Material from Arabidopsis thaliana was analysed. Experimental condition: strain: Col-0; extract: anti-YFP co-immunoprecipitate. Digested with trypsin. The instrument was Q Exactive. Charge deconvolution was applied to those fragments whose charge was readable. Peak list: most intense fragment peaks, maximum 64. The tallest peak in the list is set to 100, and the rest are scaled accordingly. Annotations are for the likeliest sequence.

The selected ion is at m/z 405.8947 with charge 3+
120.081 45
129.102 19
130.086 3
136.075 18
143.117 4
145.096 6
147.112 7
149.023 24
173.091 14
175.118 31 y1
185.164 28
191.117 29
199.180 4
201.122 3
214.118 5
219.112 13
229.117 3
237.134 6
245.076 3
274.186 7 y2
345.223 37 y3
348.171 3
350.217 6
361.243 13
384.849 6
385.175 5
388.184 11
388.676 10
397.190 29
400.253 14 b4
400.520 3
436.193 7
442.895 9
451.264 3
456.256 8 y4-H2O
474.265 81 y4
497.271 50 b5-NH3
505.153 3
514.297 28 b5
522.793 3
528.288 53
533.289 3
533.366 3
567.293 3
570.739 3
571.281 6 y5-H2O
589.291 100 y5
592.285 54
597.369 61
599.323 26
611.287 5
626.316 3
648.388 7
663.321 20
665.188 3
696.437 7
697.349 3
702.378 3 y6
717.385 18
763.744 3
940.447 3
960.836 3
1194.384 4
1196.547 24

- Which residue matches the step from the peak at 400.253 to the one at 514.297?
  Gap of 114.044 observed, consistent with residue mass 114.043 for asparagine (N).

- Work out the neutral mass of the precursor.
  It is 1214.662 Da, since (m/z − 1.00728) × 3 gives that value.

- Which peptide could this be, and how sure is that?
  KTAVNIDEAVR, probability 0.99

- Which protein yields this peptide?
  Phototropin-1 (PHOT1, O48963), residues 603 to 613; it is shared, with other genes numbering 3.

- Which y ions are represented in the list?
  y1, y2, y3, y4, y5 and y6.

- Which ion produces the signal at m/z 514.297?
  m/z 514.297 is due to b5, that is, the first 5 residues (KTAVN), charge 1+.